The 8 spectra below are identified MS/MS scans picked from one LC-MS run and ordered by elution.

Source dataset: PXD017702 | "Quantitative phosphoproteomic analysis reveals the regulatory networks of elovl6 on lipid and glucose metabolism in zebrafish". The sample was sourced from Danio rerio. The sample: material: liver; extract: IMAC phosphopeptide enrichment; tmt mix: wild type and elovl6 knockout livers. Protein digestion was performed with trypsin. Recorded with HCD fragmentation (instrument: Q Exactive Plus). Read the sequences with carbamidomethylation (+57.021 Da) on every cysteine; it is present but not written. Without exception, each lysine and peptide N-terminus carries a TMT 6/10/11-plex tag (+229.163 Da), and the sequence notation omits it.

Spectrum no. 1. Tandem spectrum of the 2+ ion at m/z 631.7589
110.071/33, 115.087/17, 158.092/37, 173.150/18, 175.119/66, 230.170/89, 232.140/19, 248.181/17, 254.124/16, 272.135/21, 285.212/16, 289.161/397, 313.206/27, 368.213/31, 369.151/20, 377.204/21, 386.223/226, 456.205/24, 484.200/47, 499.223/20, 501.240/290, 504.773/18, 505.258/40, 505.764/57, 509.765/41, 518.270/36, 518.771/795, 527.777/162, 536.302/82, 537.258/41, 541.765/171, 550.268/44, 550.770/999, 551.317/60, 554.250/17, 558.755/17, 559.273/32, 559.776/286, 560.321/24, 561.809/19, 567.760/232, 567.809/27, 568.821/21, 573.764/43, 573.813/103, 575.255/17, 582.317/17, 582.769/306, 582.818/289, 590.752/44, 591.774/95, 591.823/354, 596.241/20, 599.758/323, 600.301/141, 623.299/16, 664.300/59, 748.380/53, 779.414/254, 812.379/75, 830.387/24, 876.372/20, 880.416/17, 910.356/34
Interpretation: M[Oxidation]AM[Oxidation]S[Phospho]PDGGR
Match confidence: near certain
Calculated mass: 1261.5035 Da
Bond coverage: 5 of 8
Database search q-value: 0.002
Species: Danio rerio
Residues whose order the peaks leave open: A2-S4, P5-D6
Peak labels:
110.071/33 unassigned, 115.087/17 unassigned, 158.092/37 y1-17, 173.150/18 unassigned, 175.119/66 y1, 230.170/89 tag ion, 232.140/19 y2, 248.181/17 unassigned, 254.124/16 unassigned, 272.135/21 y3-17, 285.212/16 unassigned, 289.161/397 y3, 313.206/27 unassigned, 368.213/31 unassigned, 369.151/20 unassigned, 377.204/21 b1, 386.223/226 unassigned, 456.205/24 unassigned, 484.200/47 unassigned, 499.223/20 unassigned, 501.240/290 y5, 504.773/18 unassigned, 505.258/40 unassigned, 505.764/57 unassigned, 509.765/41 unassigned, 518.270/36 unassigned, 518.771/795 unassigned, 527.777/162 unassigned, 536.302/82 unassigned, 537.258/41 unassigned, 541.765/171 unassigned, 550.268/44 unassigned, 550.770/999 unassigned, 551.317/60 unassigned, 554.250/17 unassigned, 558.755/17 unassigned, 559.273/32 unassigned, 559.776/286 unassigned, 560.321/24 unassigned, 561.809/19 unassigned, 567.760/232 unassigned, 567.809/27 unassigned, 568.821/21 unassigned, 573.764/43 unassigned, 573.813/103 unassigned, 575.255/17 unassigned, 582.317/17 unassigned, 582.769/306 p-98(2+), 582.818/289 unassigned, 590.752/44 unassigned, 591.774/95 unassigned, 591.823/354 unassigned, 596.241/20 unassigned, 599.758/323 p-64(2+), 600.301/141 unassigned, 623.299/16 unassigned, 664.300/59 b4-98, 748.380/53 unassigned, 779.414/254 unassigned, 812.379/75 unassigned, 830.387/24 unassigned, 876.372/20 b6-98, 880.416/17 unassigned, 910.356/34 b6-64

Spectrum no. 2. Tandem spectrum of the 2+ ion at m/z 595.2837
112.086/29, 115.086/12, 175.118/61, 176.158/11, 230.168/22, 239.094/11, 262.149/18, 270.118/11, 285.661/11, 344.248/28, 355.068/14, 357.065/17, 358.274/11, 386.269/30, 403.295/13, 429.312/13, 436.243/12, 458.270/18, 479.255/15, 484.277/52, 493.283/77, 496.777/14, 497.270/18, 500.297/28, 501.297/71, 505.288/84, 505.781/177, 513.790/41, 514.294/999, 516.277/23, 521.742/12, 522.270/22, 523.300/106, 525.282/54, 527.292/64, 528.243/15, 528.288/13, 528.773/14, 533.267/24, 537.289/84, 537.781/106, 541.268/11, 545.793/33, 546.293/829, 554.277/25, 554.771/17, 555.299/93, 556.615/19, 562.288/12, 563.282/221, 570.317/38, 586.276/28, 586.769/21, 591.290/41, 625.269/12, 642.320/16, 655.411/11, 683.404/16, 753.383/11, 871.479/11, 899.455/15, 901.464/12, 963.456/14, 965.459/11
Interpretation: RDS[Phospho]LM[Oxidation]SR
Match confidence: near certain
Calculated mass: 1188.5525 Da
Bond coverage: 5 of 6
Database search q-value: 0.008
Species: Danio rerio
Residues whose order the peaks leave open: L4-M5
Peak labels:
112.086/29 Imm-R-17, 115.086/12 unassigned, 175.118/61 y1, 176.158/11 unassigned, 230.168/22 tag ion, 239.094/11 unassigned, 262.149/18 y2, 270.118/11 unassigned, 285.661/11 unassigned, 344.248/28 unassigned, 355.068/14 unassigned, 357.065/17 unassigned, 358.274/11 a1, 386.269/30 b1, 403.295/13 unassigned, 429.312/13 unassigned, 436.243/12 unassigned, 458.270/18 y4-64, 479.255/15 unassigned, 484.277/52 b2-17, 493.283/77 unassigned, 496.777/14 unassigned, 497.270/18 unassigned, 500.297/28 unassigned, 501.297/71 b2, 505.288/84 unassigned, 505.781/177 unassigned, 513.790/41 unassigned, 514.294/999 unassigned, 516.277/23 unassigned, 521.742/12 unassigned, 522.270/22 y4, 523.300/106 unassigned, 525.282/54 unassigned, 527.292/64 unassigned, 528.243/15 unassigned, 528.288/13 unassigned, 528.773/14 unassigned, 533.267/24 unassigned, 537.289/84 unassigned, 537.781/106 unassigned, 541.268/11 unassigned, 545.793/33 unassigned, 546.293/829 p-98(2+), 554.277/25 unassigned, 554.771/17 unassigned, 555.299/93 unassigned, 556.615/19 unassigned, 562.288/12 unassigned, 563.282/221 p-64(2+), 570.317/38 b3-98, 586.276/28 p-18(2+), 586.769/21 p-17(2+), 591.290/41 y5-98, 625.269/12 y5-64, 642.320/16 unassigned, 655.411/11 unassigned, 683.404/16 b4-98, 753.383/11 unassigned, 871.479/11 unassigned, 899.455/15 unassigned, 901.464/12 unassigned, 963.456/14 unassigned, 965.459/11 unassigned

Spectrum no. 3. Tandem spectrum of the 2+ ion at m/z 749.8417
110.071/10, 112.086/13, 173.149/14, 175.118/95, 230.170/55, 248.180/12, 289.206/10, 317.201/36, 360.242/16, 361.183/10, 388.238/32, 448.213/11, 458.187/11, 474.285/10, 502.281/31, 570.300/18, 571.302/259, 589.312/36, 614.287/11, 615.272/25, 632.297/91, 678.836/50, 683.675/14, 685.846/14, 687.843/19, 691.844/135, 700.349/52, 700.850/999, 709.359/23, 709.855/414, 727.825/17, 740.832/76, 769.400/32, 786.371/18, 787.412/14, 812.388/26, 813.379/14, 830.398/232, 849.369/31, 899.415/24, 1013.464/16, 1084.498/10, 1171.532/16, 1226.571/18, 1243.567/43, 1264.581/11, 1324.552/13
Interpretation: SANS[Phospho]PTPSSGER
Match confidence: near certain
Calculated mass: 1497.6664 Da
Bond coverage: 8 of 11
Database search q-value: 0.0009
Species: Danio rerio
Residues whose order the peaks leave open: P5-T6, P7-S8, G10-E11
Peak labels:
110.071/10 unassigned, 112.086/13 Imm-R-17, 173.149/14 unassigned, 175.118/95 y1, 230.170/55 tag ion, 248.180/12 unassigned, 289.206/10 a1, 317.201/36 b1, 360.242/16 a2, 361.183/10 y3, 388.238/32 b2, 448.213/11 y4, 458.187/11 internal PSSGE, 474.285/10 a3, 502.281/31 b3, 570.300/18 unassigned, 571.302/259 b4-98, 589.312/36 unassigned, 614.287/11 y6-18, 615.272/25 y6-17, 632.297/91 y6, 678.836/50 unassigned, 683.675/14 unassigned, 685.846/14 unassigned, 687.843/19 unassigned, 691.844/135 unassigned, 700.349/52 unassigned, 700.850/999 p-98(2+), 709.359/23 unassigned, 709.855/414 unassigned, 727.825/17 unassigned, 740.832/76 p-18(2+), 769.400/32 b6-98, 786.371/18 unassigned, 787.412/14 unassigned, 812.388/26 y8-18, 813.379/14 y8-17, 830.398/232 y8, 849.369/31 b6-18, 899.415/24 y9-98, 1013.464/16 y10-98, 1084.498/10 y11-98, 1171.532/16 unassigned, 1226.571/18 b11-98, 1243.567/43 unassigned, 1264.581/11 unassigned, 1324.552/13 b11

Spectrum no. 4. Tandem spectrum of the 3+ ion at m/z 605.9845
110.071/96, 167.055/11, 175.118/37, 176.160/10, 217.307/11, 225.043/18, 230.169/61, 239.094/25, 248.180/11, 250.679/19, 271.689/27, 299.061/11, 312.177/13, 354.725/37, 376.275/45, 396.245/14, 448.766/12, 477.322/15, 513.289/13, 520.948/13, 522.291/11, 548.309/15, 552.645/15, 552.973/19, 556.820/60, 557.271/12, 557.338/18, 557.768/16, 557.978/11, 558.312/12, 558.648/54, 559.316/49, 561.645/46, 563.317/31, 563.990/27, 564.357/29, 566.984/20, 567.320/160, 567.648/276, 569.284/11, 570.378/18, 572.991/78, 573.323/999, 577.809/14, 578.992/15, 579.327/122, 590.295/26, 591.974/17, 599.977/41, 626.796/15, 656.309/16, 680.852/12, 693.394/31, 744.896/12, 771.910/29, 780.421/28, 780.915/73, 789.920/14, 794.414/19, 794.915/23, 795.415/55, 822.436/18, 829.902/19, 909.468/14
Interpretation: RRPS[Phospho]TSEESTK
Match confidence: very likely
Calculated mass: 1814.9293 Da
Bond coverage: 7 of 10
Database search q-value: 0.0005
Species: Danio rerio
Residues whose order the peaks leave open: R1-R2, P3-T5
Peak labels:
110.071/96 unassigned, 167.055/11 unassigned, 175.118/37 unassigned, 176.160/10 unassigned, 217.307/11 unassigned, 225.043/18 unassigned, 230.169/61 tag ion, 239.094/25 unassigned, 248.180/11 unassigned, 250.679/19 unassigned, 271.689/27 b2(2+), 299.061/11 unassigned, 312.177/13 unassigned, 354.725/37 b4-98(2+), 376.275/45 y1, 396.245/14 unassigned, 448.766/12 b6-98(2+), 477.322/15 y2, 513.289/13 b7-98(2+), 520.948/13 unassigned, 522.291/11 unassigned, 548.309/15 unassigned, 552.645/15 unassigned, 552.973/19 unassigned, 556.820/60 unassigned, 557.271/12 unassigned, 557.338/18 unassigned, 557.768/16 unassigned, 557.978/11 unassigned, 558.312/12 unassigned, 558.648/54 unassigned, 559.316/49 unassigned, 561.645/46 unassigned, 563.317/31 unassigned, 563.990/27 unassigned, 564.357/29 y3, 566.984/20 unassigned, 567.320/160 unassigned, 567.648/276 unassigned, 569.284/11 unassigned, 570.378/18 unassigned, 572.991/78 unassigned, 573.323/999 p-98(3+), 577.809/14 b8-98(2+), 578.992/15 unassigned, 579.327/122 unassigned, 590.295/26 unassigned, 591.974/17 unassigned, 599.977/41 p-18(3+), 626.796/15 b8(2+), 656.309/16 unassigned, 680.852/12 unassigned, 693.394/31 y4, 744.896/12 unassigned, 771.910/29 unassigned, 780.421/28 unassigned, 780.915/73 unassigned, 789.920/14 unassigned, 794.414/19 unassigned, 794.915/23 unassigned, 795.415/55 unassigned, 822.436/18 y5, 829.902/19 unassigned, 909.468/14 y6

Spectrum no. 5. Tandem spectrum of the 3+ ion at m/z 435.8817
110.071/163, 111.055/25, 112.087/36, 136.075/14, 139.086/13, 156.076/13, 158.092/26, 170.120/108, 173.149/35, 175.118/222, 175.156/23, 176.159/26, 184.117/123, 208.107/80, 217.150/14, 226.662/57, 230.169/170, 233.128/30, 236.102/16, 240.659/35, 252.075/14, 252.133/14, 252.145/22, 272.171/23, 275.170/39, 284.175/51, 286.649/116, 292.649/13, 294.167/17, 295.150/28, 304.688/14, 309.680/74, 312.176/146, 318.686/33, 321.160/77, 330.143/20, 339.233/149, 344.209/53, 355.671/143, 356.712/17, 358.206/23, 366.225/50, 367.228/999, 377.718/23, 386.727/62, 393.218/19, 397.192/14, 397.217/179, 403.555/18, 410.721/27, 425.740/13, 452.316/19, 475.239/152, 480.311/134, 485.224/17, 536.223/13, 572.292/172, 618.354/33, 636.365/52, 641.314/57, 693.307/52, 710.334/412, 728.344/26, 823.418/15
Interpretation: HISS[Phospho]PYHR
Match confidence: near certain
Calculated mass: 1304.6230 Da
Bond coverage: 7 of 7
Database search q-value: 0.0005
Species: Danio rerio
Residues whose order the peaks leave open: none
Peak labels:
110.071/163 Imm-H, 111.055/25 unassigned, 112.087/36 Imm-R-17, 136.075/14 Imm-Y, 139.086/13 unassigned, 156.076/13 unassigned, 158.092/26 y1-17, 170.120/108 unassigned, 173.149/35 unassigned, 175.118/222 y1, 175.156/23 unassigned, 176.159/26 unassigned, 184.117/123 b1(2+), 208.107/80 unassigned, 217.150/14 unassigned, 226.662/57 unassigned, 230.169/170 tag ion, 233.128/30 unassigned, 236.102/16 unassigned, 240.659/35 b2(2+), 252.075/14 unassigned, 252.133/14 unassigned, 252.145/22 unassigned, 272.171/23 unassigned, 275.170/39 b3-18(2+), 284.175/51 b3(2+), 286.649/116 y4(2+), 292.649/13 unassigned, 294.167/17 y2-18, 295.150/28 y2-17, 304.688/14 unassigned, 309.680/74 unassigned, 312.176/146 y2, 318.686/33 b4-98(2+), 321.160/77 y5-98(2+), 330.143/20 unassigned, 339.233/149 a1, 344.209/53 unassigned, 355.671/143 unassigned, 356.712/17 unassigned, 358.206/23 unassigned, 366.225/50 unassigned, 367.228/999 b1, 377.718/23 unassigned, 386.727/62 unassigned, 393.218/19 unassigned, 397.192/14 unassigned, 397.217/179 unassigned, 403.555/18 unassigned, 410.721/27 unassigned, 425.740/13 unassigned, 452.316/19 a2, 475.239/152 y3, 480.311/134 b2, 485.224/17 unassigned, 536.223/13 unassigned, 572.292/172 y4, 618.354/33 unassigned, 636.365/52 b4-98, 641.314/57 y5-98, 693.307/52 unassigned, 710.334/412 unassigned, 728.344/26 y6-98, 823.418/15 unassigned

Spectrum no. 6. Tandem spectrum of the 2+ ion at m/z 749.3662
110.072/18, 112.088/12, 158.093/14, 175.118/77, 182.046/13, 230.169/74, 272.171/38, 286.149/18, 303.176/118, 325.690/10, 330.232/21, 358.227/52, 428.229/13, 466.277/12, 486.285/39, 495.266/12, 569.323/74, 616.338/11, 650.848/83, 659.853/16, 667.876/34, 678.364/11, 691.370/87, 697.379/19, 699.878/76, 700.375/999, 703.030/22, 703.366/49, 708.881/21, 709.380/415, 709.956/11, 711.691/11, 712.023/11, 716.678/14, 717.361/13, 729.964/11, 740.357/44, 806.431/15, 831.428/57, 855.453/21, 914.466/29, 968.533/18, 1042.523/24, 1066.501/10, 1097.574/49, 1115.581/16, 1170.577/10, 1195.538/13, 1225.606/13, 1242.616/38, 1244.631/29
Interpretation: QQT[Phospho]QSALEQR
Match confidence: near certain
Calculated mass: 1496.7187 Da
Bond coverage: 8 of 9
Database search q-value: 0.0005
Species: Danio rerio
Residues whose order the peaks leave open: A6-L7
Peak labels:
110.072/18 unassigned, 112.088/12 Imm-R-17, 158.093/14 y1-17, 175.118/77 y1, 182.046/13 unassigned, 230.169/74 tag ion, 272.171/38 unassigned, 286.149/18 y2-17, 303.176/118 y2, 325.690/10 unassigned, 330.232/21 a1, 358.227/52 b1, 428.229/13 unassigned, 466.277/12 unassigned, 486.285/39 b2, 495.266/12 unassigned, 569.323/74 b3-98, 616.338/11 y5, 650.848/83 unassigned, 659.853/16 unassigned, 667.876/34 unassigned, 678.364/11 unassigned, 691.370/87 unassigned, 697.379/19 b4-98, 699.878/76 unassigned, 700.375/999 p-98(2+), 703.030/22 unassigned, 703.366/49 y6, 708.881/21 unassigned, 709.380/415 unassigned, 709.956/11 unassigned, 711.691/11 unassigned, 712.023/11 unassigned, 716.678/14 unassigned, 717.361/13 unassigned, 729.964/11 unassigned, 740.357/44 p-18(2+), 806.431/15 unassigned, 831.428/57 y7, 855.453/21 b6-98, 914.466/29 y8-98, 968.533/18 b7-98, 1042.523/24 y9-98, 1066.501/10 b7, 1097.574/49 b8-98, 1115.581/16 unassigned, 1170.577/10 unassigned, 1195.538/13 unassigned, 1225.606/13 unassigned, 1242.616/38 unassigned, 1244.631/29 unassigned

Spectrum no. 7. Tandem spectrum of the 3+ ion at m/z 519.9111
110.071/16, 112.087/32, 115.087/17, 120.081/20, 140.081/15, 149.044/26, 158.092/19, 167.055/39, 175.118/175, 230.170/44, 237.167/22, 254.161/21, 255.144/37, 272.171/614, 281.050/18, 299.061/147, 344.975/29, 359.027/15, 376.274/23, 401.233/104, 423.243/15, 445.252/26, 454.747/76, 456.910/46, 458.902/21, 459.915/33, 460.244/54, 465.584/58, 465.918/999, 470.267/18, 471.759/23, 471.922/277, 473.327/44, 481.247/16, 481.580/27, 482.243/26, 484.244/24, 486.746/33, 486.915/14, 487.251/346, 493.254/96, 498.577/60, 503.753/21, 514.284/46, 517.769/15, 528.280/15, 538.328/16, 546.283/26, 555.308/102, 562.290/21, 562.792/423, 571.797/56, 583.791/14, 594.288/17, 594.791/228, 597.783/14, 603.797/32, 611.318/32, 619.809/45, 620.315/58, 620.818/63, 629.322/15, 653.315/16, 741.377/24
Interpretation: GGGPGM[Oxidation]GGRFS[Phospho]PR
Match confidence: very likely
Calculated mass: 1556.7122 Da
Bond coverage: 5 of 12
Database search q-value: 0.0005
Species: Danio rerio
Residues whose order the peaks leave open: G1-G3, P4-G5, M6-R9, F10-S11
Peak labels:
110.071/16 unassigned, 112.087/32 Imm-R-17, 115.087/17 unassigned, 120.081/20 Imm-F, 140.081/15 unassigned, 149.044/26 unassigned, 158.092/19 y1-17, 167.055/39 unassigned, 175.118/175 y1, 230.170/44 tag ion, 237.167/22 unassigned, 254.161/21 y2-18, 255.144/37 y2-17, 272.171/614 y2, 281.050/18 unassigned, 299.061/147 unassigned, 344.975/29 unassigned, 359.027/15 unassigned, 376.274/23 unassigned, 401.233/104 b3, 423.243/15 unassigned, 445.252/26 unassigned, 454.747/76 unassigned, 456.910/46 unassigned, 458.902/21 unassigned, 459.915/33 unassigned, 460.244/54 unassigned, 465.584/58 unassigned, 465.918/999 unassigned, 470.267/18 unassigned, 471.759/23 unassigned, 471.922/277 unassigned, 473.327/44 unassigned, 481.247/16 unassigned, 481.580/27 unassigned, 482.243/26 unassigned, 484.244/24 unassigned, 486.746/33 b9(2+), 486.915/14 unassigned, 487.251/346 p-98(3+), 493.254/96 unassigned, 498.577/60 p-64(3+), 503.753/21 unassigned, 514.284/46 unassigned, 517.769/15 unassigned, 528.280/15 unassigned, 538.328/16 unassigned, 546.283/26 unassigned, 555.308/102 b5, 562.290/21 unassigned, 562.792/423 unassigned, 571.797/56 unassigned, 583.791/14 unassigned, 594.288/17 unassigned, 594.791/228 b11-98(2+), 597.783/14 unassigned, 603.797/32 unassigned, 611.318/32 unassigned, 619.809/45 unassigned, 620.315/58 unassigned, 620.818/63 unassigned, 629.322/15 unassigned, 653.315/16 unassigned, 741.377/24 unassigned

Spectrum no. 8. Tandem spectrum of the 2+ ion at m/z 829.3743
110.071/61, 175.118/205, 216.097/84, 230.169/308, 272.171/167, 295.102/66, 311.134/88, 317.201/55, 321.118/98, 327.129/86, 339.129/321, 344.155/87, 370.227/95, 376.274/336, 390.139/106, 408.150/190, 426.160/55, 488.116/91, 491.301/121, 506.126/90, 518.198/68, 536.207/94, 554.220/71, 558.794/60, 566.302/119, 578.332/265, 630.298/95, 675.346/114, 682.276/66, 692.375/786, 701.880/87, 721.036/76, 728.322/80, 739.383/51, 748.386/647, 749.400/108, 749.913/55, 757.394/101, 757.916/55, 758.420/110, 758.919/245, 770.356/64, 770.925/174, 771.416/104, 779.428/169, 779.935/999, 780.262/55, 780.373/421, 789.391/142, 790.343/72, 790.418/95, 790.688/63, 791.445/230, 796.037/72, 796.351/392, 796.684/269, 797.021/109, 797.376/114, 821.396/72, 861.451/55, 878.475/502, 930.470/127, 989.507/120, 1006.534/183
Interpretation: SVASTDAS[Phospho]PNM[Oxidation]PR
Match confidence: very likely
Calculated mass: 1656.7381 Da
Bond coverage: 6 of 12
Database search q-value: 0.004
Residues whose order the peaks leave open: V2-D6, P9-M11
Peak labels:
110.071/61 unassigned, 175.118/205 y1, 216.097/84 unassigned, 230.169/308 tag ion, 272.171/167 y2, 295.102/66 unassigned, 311.134/88 unassigned, 317.201/55 b1, 321.118/98 unassigned, 327.129/86 unassigned, 339.129/321 unassigned, 344.155/87 unassigned, 370.227/95 unassigned, 376.274/336 unassigned, 390.139/106 unassigned, 408.150/190 unassigned, 426.160/55 y7-17(2+), 488.116/91 unassigned, 491.301/121 unassigned, 506.126/90 unassigned, 518.198/68 unassigned, 536.207/94 unassigned, 554.220/71 unassigned, 558.794/60 unassigned, 566.302/119 y5-64, 578.332/265 unassigned, 630.298/95 y5, 675.346/114 unassigned, 682.276/66 unassigned, 692.375/786 unassigned, 701.880/87 unassigned, 721.036/76 unassigned, 728.322/80 unassigned, 739.383/51 unassigned, 748.386/647 unassigned, 749.400/108 unassigned, 749.913/55 unassigned, 757.394/101 unassigned, 757.916/55 unassigned, 758.420/110 unassigned, 758.919/245 unassigned, 770.356/64 y7-98, 770.925/174 unassigned, 771.416/104 unassigned, 779.428/169 unassigned, 779.935/999 unassigned, 780.262/55 unassigned, 780.373/421 unassigned, 789.391/142 unassigned, 790.343/72 unassigned, 790.418/95 b6, 790.688/63 unassigned, 791.445/230 unassigned, 796.037/72 unassigned, 796.351/392 unassigned, 796.684/269 unassigned, 797.021/109 unassigned, 797.376/114 p-64(2+), 821.396/72 unassigned, 861.451/55 b7, 878.475/502 unassigned, 930.470/127 b8-98, 989.507/120 unassigned, 1006.534/183 unassigned